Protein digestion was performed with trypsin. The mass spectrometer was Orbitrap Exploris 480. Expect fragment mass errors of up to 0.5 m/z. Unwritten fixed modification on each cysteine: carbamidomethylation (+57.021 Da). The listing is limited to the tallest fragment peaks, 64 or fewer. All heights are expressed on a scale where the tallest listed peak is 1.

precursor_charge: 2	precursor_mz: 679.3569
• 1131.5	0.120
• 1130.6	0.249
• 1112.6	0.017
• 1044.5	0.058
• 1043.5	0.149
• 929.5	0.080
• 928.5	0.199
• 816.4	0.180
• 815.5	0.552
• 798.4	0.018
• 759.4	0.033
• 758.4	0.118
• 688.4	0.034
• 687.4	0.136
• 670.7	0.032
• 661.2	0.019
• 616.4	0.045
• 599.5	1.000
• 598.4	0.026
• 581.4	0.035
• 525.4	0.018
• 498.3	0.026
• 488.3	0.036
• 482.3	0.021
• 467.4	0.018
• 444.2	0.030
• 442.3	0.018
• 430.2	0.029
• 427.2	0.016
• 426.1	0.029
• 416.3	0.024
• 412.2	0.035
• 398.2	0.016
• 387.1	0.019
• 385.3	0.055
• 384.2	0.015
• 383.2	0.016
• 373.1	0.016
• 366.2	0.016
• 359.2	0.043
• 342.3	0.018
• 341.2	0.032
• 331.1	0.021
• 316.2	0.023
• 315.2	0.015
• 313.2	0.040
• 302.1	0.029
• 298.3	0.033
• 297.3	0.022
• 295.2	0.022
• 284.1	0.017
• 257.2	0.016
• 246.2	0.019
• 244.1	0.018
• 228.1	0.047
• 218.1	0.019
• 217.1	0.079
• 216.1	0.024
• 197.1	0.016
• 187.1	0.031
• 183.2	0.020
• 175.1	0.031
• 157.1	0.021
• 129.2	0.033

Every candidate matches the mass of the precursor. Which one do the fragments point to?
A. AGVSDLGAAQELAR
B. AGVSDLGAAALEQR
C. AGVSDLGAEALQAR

AGVSDLGAAQELAR, listed as A.

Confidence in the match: 99%
Peaks accounted for: {"b2": 129.2, "y1-H2O": 157.1, "y1": 175.1, "y2": 246.2, "b4-H2O": 297.3, "b4": 315.2, "y3-H2O": 341.2, "y3": 359.2, "b5-H2O": 412.2, "b5": 430.2, "y4": 488.3, "y5-H2O": 598.4, "y5": 616.4, "y6": 687.4, "y6 isotope": 688.4, "y7": 758.4, "y7 isotope": 759.4, "y8": 815.5, "y8 isotope": 816.4, "y9": 928.5, "y9 isotope": 929.5, "y10": 1043.5, "y10 isotope": 1044.5, "y11": 1130.6, "y11 isotope": 1131.5}